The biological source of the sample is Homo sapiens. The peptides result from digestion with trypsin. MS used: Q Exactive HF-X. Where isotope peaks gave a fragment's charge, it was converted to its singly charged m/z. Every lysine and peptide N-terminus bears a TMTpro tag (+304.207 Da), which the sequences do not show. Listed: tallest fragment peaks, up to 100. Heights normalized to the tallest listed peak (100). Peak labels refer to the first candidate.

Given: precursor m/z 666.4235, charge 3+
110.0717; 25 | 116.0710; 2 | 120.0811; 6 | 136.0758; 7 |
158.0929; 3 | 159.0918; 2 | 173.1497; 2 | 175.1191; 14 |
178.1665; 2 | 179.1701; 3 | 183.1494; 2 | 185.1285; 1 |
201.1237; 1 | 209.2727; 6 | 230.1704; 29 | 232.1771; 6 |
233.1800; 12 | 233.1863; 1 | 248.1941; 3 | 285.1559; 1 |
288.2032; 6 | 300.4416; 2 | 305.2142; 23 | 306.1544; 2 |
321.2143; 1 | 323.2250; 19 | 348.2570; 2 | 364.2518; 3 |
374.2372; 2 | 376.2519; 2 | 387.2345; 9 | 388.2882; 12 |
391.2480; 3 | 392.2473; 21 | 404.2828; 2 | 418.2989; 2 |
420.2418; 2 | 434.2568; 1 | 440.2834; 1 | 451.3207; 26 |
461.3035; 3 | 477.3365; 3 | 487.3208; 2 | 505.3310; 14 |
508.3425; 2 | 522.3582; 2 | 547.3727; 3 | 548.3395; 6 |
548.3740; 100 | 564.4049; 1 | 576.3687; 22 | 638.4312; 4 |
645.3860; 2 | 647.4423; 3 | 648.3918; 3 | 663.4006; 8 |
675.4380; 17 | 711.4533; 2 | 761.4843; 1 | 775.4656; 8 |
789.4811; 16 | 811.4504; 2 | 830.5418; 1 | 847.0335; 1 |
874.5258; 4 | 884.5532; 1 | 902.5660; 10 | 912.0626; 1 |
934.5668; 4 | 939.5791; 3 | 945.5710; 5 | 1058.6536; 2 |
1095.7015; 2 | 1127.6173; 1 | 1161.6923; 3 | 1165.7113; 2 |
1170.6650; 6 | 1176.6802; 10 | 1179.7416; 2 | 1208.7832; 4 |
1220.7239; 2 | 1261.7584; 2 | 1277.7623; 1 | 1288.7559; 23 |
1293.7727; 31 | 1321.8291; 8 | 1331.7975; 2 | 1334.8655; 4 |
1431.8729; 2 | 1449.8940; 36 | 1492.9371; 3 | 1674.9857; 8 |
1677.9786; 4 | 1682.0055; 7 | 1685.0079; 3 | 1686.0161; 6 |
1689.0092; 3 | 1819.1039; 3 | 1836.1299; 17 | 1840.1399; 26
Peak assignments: 451.3207 = y1 +K, 548.3740 = y2 +P, 663.4006 = y3 +D, 1095.7015 = y4 +K, 1208.7832 = y5 +I, 711.4533 = y7^2 +VN, 1492.9371 = y8 +A, 392.2473 = b1 +S, 505.3310 = b2 +I, 576.3687 = b3 +A, 675.4380 = b4 +V, 789.4811 = b5 +N, 902.5660 = b6 +I, 1334.8655 = b7 +K, 1449.8940 = b8 +D, 645.3860 = y3-H2O, 487.3208 = b2-H2O, 884.5532 = b6-H2O, 1431.8729 = b8-H2O, 364.2518 = a1, 477.3365 = a2, 647.4423 = a4, 761.4843 = a5, 185.1285 = internal-IA, 285.1559 = internal-AVN, 548.3395 = internal-KD, 775.4656 = internal-NIKD, 305.2142 = tag ion
Assignment: SIAVNIKDPK
How sure: 0.99
Modifications: only the fixed ones
Calculated mass: 1996.2502 Da
Matched intensity: 46%
Bonds covered: 9 of 9
Protein: Succinyl-CoA:glutarate CoA-transferase (SUGCT, Q9HAC7)
Measured neutral mass: 1996.249 Da
Order not fixed by the main ion series: none